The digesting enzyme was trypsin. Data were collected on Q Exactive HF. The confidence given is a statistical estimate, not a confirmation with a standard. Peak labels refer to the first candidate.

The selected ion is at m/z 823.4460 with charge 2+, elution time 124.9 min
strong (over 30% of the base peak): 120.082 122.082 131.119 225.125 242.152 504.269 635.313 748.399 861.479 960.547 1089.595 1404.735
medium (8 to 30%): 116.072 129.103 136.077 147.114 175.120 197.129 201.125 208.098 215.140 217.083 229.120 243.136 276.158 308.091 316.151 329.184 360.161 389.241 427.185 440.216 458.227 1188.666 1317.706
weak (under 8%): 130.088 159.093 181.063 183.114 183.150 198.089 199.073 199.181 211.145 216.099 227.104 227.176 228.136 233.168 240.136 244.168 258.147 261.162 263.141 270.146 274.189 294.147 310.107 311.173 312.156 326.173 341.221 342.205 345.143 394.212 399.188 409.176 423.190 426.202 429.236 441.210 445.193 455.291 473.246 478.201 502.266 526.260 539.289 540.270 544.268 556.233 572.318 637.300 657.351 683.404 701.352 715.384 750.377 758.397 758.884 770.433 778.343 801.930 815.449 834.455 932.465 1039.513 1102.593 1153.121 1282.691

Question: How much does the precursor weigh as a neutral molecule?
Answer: Using (m/z − 1.00728) × 2, the mass is 1644.877 Da.

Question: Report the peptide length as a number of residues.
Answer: The peptide has 14 residues.

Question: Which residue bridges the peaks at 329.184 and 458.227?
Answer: The match is glutamate (E): gap 129.043, residue mass 129.043.

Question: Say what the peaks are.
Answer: 147.114 is y1, 276.158 is y2, 389.241 is y3, 504.269 is y4, 635.313 is y5, 748.399 is y6, 861.479 is y7, 960.547 is y8, 1089.595 is y9, 1188.666 is y10, 1317.706 is y11, 1404.735 is y12, 242.152 is b2, 329.184 is b3, 458.227 is b4, 129.103 is y1-H2O, 130.088 is y1-NH3, 258.147 is y2-H2O, 758.397 is y13-NH3²⁺, 225.125 is b2-NH3, 311.173 is b3-H2O, 312.156 is b3-NH3, 440.216 is b4-H2O, 539.289 is b5-H2O, 540.270 is b5-NH3, 198.089 is QS-H2O internal, 199.073 is SE-H2O internal, 199.181 is LI-CO internal, 201.125 is EV-CO internal, 215.140 is LE-CO internal, 216.099 is QS internal, 217.083 is SE internal, 227.176 is LI internal, 229.120 is EV internal, 243.136 is LE internal, 316.151 is SEV internal, 342.205 is EVL internal, 345.143 is QSE internal, 360.161 is IMD internal, 445.193 is SEVE internal, 455.291 is EVLI internal, 473.246 is LIMD internal

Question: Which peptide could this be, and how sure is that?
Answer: {"LQSEVEVLIMDLEK": 0.99}